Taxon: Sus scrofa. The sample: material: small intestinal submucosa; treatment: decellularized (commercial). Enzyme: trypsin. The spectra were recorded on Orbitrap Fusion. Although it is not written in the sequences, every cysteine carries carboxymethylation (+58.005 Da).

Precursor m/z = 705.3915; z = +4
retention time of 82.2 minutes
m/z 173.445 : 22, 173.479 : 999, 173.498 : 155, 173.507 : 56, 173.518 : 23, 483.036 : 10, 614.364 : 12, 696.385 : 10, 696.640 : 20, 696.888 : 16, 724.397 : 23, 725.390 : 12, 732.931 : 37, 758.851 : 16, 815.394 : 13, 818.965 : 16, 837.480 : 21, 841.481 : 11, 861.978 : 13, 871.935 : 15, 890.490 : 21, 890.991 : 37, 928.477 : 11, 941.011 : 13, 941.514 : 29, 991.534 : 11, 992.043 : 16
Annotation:
  732.931 y14^2
  890.991 y18^2 M+1
  941.514 y19^2 M+1
  724.397 b7
  890.490 y18^2
  837.480 b8
  992.043 y20^2 M+1
  941.011 y19^2
  861.978 y17^2
  614.364 y6
  991.534 y20^2
  841.481 y8
Candidate peptides:
1) AAQKPDILTTGSGNPIGDKLNILTAGPR (90%)
Intensity explained: 15% | Bond coverage: 8 of 27 | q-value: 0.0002